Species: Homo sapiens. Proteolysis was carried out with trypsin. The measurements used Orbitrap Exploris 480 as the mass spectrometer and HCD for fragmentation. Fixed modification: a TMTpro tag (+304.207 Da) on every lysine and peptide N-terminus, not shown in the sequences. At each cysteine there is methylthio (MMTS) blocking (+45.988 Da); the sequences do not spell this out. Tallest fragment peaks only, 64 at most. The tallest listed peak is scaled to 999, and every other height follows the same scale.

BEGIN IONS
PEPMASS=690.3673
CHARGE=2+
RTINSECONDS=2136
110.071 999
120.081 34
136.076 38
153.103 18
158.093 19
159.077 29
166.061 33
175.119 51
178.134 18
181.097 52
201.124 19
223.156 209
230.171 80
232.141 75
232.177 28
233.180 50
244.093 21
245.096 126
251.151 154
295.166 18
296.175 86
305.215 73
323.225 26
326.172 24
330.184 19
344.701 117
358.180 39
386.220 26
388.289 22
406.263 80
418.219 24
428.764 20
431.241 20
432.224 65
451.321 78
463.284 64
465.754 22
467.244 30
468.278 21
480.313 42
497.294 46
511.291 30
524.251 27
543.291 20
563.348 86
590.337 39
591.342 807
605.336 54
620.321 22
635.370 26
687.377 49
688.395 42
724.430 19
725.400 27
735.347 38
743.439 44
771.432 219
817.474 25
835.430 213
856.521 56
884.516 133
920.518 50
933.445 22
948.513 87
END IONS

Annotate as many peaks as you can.
y2 295.166, y3 432.224, b1 406.263, b2 463.284, b3 591.342, b4 688.395, b5 835.430, b6 948.513, b7 2+ 543.291, y6-CH4SO 725.400, b5-CH4SO 771.432, b6-CH4SO 884.516, a3 563.348, a6 920.518, internal IH-CO 223.156, internal PM(ox) 245.096, internal IH 251.151, internal PM(ox)I 358.180, H immonium 110.071, Y immonium 136.076, whole tag 305.215

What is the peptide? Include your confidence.
TGQPM(ox)IHIY (high, 99%)

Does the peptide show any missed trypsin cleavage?
The peptide contains none.

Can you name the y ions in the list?
y2 and y3.

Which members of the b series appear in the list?
b1, b2, b3, b4, b5, b6 and b7.